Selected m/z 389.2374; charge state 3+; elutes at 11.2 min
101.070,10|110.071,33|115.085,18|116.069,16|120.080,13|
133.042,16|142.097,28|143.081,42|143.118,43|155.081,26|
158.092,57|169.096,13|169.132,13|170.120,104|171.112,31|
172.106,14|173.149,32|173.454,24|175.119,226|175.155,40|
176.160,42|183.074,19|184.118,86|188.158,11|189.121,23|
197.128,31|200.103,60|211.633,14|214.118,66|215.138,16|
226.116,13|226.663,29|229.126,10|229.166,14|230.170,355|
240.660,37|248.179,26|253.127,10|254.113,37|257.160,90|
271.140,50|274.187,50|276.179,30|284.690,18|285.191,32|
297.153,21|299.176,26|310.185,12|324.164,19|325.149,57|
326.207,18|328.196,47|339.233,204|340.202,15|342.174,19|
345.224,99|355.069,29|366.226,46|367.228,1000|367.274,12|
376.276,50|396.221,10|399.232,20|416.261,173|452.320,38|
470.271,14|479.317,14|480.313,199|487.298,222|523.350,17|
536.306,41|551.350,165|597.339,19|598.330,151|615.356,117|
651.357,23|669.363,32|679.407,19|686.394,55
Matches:
1. [+229.1629]-HIAQAAAVR (confidence 99%)
Monoisotopic mass: 1164.6930 Da
Mass error: -2.3 ppm
Share of listed intensity explained: 78%
Measured neutral mass: 1164.690 Da
Order taken from the database: none
Marked peaks: y(1) at 175.119, y(2) at 274.187, y(3) at 345.224, y(4) at 416.261, y(5) at 487.298, y(6) at 615.356, y(7) at 686.394, b(1) at 367.228, b(1)^2 at 184.118, b(2) at 480.313, b(2)^2 at 240.660, b(3) at 551.350, b(3)^2 at 276.179, b(4) at 679.407, y(1)-NH3 at 158.092, y(2)-NH3 at 257.160, y(3)-NH3 at 328.196, y(4)-NH3 at 399.232, y(5)-NH3 at 470.271, y(6)-NH3 at 598.330, y(7)-NH3 at 669.363, a(1) at 339.233, a(2) at 452.320, a(3) at 523.350, internal AA-CO at 115.085, internal AA at 143.081, internal AV-CO at 143.118, internal AV at 171.112, internal AQ-CO at 172.106, internal AQ at 200.103, internal AAA at 214.118, internal AQA at 271.140, internal AQAA at 342.174, immonium Q at 101.070, immonium H at 110.071, whole tag at 230.170

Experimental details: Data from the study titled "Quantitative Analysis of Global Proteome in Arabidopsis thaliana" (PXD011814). Organism of origin: Arabidopsis thaliana. Sample conditions: material: seedling. Enzyme used for proteolysis: trypsin. Instrument and fragmentation method: Q Exactive, HCD.